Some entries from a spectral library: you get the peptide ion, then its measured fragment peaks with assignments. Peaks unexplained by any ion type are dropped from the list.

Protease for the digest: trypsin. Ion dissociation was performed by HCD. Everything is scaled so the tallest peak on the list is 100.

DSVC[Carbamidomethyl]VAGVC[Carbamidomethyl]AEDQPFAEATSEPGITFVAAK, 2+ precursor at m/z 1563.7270
> 218.15 = 7 (y2)
> 232.11 = 7 (int VC[Carbamidomethyl]-CO)
> 260.11 = 8 (int VC[Carbamidomethyl])
> 284.13 = 5 (b3-H2O)
> 289.19 = 15 (y3)
> 371.15 = 9 (int SEPG)
> 388.16 = 8 (int C[Carbamidomethyl]VAG)
> 388.26 = 9 (y4)
> 445.21 = 6 (int PFAE)
> 462.17 = 9 (b4)
> 476.15 = 7 (int C[Carbamidomethyl]AED)
> 516.29 = 6 (int PGITF)
> 535.33 = 11 (y5)
> 561.23 = 5 (b5)
> 615.35 = 11 (int PGITFV)
> 636.37 = 19 (y6)
> 671.28 = 5 (b7-H2O)
> 689.30 = 13 (b7)
> 770.35 = 9 (b8-H2O)
> 788.36 = 9 (b8)
> 903.53 = 100 (y9)
> 1032.57 = 7 (y10)
> 1119.60 = 15 (y11)
> 1220.66 = 19 (y12)
> 1291.69 = 19 (y13)
> 1420.73 = 12 (y14)
> 1491.77 = 11 (y15)
> 1735.89 = 44 (y17)
> 1846.93 = 10 (y18-NH3)
> 1863.95 = 9 (y18)
> 2322.07 = 8 (y22-NH3)
> 2339.07 = 14 (y22)
Probability correct: 0.99

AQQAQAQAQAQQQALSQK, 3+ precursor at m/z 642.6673
> 147.11 = 25 (y1)
> 173.09 = 12 (y3-NH3++)
> 182.09 = 14 (b2-H2O)
> 183.08 = 44 (b2-NH3)
> 200.10 = 100 (b2)
> 216.10 = 11 (int SQ)
> 257.12 = 17 (int QQ)
> 258.15 = 11 (y2-NH3)
> 271.14 = 20 (int AQA)
> 275.17 = 12 (y2)
> 310.15 = 15 (b3-H2O)
> 311.13 = 55 (b3-NH3)
> 328.16 = 74 (b3)
> 362.20 = 44 (y3)
> 382.17 = 45 (b4-NH3)
> 399.20 = 50 (b4)
> 475.29 = 21 (y4)
> 510.24 = 28 (b5-NH3)
> 527.26 = 31 (b5)
> 546.32 = 26 (y5)
> 581.27 = 22 (b6-NH3)
> 598.30 = 27 (b6)
> 674.39 = 19 (y6)
> 785.42 = 27 (y7-NH3)
> 802.44 = 35 (y7)
> 913.48 = 24 (y8-NH3)
> 1001.54 = 42 (y9)
> 1129.60 = 17 (y10)
Probability correct: 0.99

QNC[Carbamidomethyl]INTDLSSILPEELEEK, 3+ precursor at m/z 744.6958
> 226.08 = 14 (b2-NH3)
> 243.11 = 17 (b2)
> 258.14 = 13 (y2-H2O)
> 276.16 = 14 (y2)
> 356.15 = 23 (int PEE)
> 386.11 = 11 (b3-NH3)
> 387.19 = 8 (y3-H2O)
> 428.21 = 7 (y7-H2O++)
> 437.22 = 20 (y7++)
> 516.22 = 12 (b4)
> 518.29 = 13 (y4)
> 598.27 = 15 (int PEELE)
> 630.26 = 9 (b5)
> 647.33 = 10 (y5)
> 727.31 = 12 (int PEELEE)
> 828.33 = 11 (b7-H2O)
> 846.34 = 36 (b7)
> 873.42 = 100 (y7)
> 986.51 = 28 (y8)
> 1028.45 = 7 (b9-H2O)
> 1115.47 = 9 (b10-H2O)
> 1186.61 = 8 (y10)
> 1273.65 = 7 (y11)
Probability correct: 0.99

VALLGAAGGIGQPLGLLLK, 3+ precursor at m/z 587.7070
> 129.07 = 9 (int GA)
> 129.10 = 5 (y1-H2O)
> 130.09 = 5 (y1-NH3)
> 143.12 = 17 (a2)
> 147.11 = 10 (y1)
> 171.11 = 35 (b2)
> 183.15 = 11 (int PL-CO)
> 186.09 = 15 (int GQ)
> 199.18 = 6 (int LL-CO)
> 211.14 = 7 (int PL)
> 227.18 = 5 (int LL)
> 228.13 = 6 (int GGI)
> 242.15 = 6 (int LGA)
> 260.20 = 10 (y2)
> 268.17 = 17 (int PLG)
> 284.20 = 39 (b3)
> 299.17 = 7 (int IGQ)
> 313.19 = 4 (int LGAA)
> 369.29 = 5 (a4)
> 373.28 = 13 (y3)
> 377.27 = 25 (y7++)
> 381.25 = 23 (int PLGL)
> 397.28 = 6 (b4)
> 494.33 = 21 (int PLGLL)
> 525.34 = 10 (b6)
> 543.39 = 25 (y5)
> 607.42 = 9 (int PLGLLL)
> 653.40 = 4 (b8)
> 656.47 = 13 (y6)
> 692.41 = 7 (b9-H2O)
> 710.42 = 20 (b9)
> 753.52 = 100 (y7)
> 864.56 = 6 (y8-NH3)
> 921.58 = 8 (y9-NH3)
> 938.60 = 26 (y9)
> 1165.74 = 4 (y12)
Probability correct: 0.99

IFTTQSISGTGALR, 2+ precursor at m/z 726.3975
> 101.07 = 6 (immonium Q)
> 120.08 = 100 (immonium F)
> 141.07 = 5 (int GT-H2O)
> 159.08 = 8 (int GT)
> 175.12 = 10 (y1)
> 198.09 = 20 (int QS-H2O)
> 201.12 = 5 (int SI)
> 216.10 = 18 (int QS)
> 221.13 = 6 (int FT-CO)
> 230.11 = 7 (int TQ)
> 233.17 = 30 (a2)
> 249.12 = 10 (int FT)
> 261.16 = 22 (b2)
> 287.14 = 13 (int GTGA)
> 362.21 = 10 (b3)
> 574.33 = 14 (y6)
> 661.36 = 41 (y7)
> 774.45 = 16 (y8)
> 861.48 = 44 (y9)
> 972.51 = 7 (y10-NH3)
> 989.53 = 16 (y10)
> 1090.59 = 15 (y11)
> 1191.63 = 19 (y12)
Probability correct: 0.99

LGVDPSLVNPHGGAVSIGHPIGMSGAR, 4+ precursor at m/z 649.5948
> 185.09 = 11 (int PS)
> 201.12 = 5 (int SL)
> 215.10 = 5 (int VD)
> 235.12 = 9 (int PH)
> 270.18 = 9 (b3)
> 272.12 = 10 (int GVD)
> 280.17 = 8 (int PSL-H2O)
> 282.11 = 9 (int DPS-H2O)
> 298.18 = 11 (int PSL)
> 300.12 = 7 (int DPS)
> 385.21 = 18 (b4)
> 394.71 = 14 (y8++)
> 397.25 = 6 (int PSLV)
> 413.20 = 4 (int DPSL)
> 463.24 = 4 (y9++)
> 511.29 = 6 (int PSLVN)
> 519.27 = 4 (int PHGGAV)
> 535.28 = 7 (y17+++)
> 535.61 = 7 (y17+++ 13C)
> 567.63 = 7 (y18+++)
> 578.27 = 26 (y6)
> 676.36 = 4 (y21+++)
> 691.36 = 12 (y7)
> 698.38 = 4 (b15-H2O++)
> 705.37 = 12 (y15++)
> 733.88 = 15 (y16++)
> 737.72 = 21 (y23+++)
> 776.07 = 4 (y24+++)
> 776.40 = 10 (y24+++ 13C)
> 788.41 = 100 (y8)
> 802.41 = 23 (y17++)
> 842.43 = 5 (y18-NH3++)
> 850.94 = 30 (y18++)
> 907.96 = 9 (y19++)
> 925.47 = 7 (y9)
> 957.50 = 6 (y20++)
> 957.99 = 8 (y20++ 13C)
> 982.49 = 15 (y10)
> 1095.58 = 4 (y11)
> 1182.61 = 10 (y12)
> 1281.68 = 4 (y13)
> 1466.75 = 12 (y16)
Probability correct: 0.99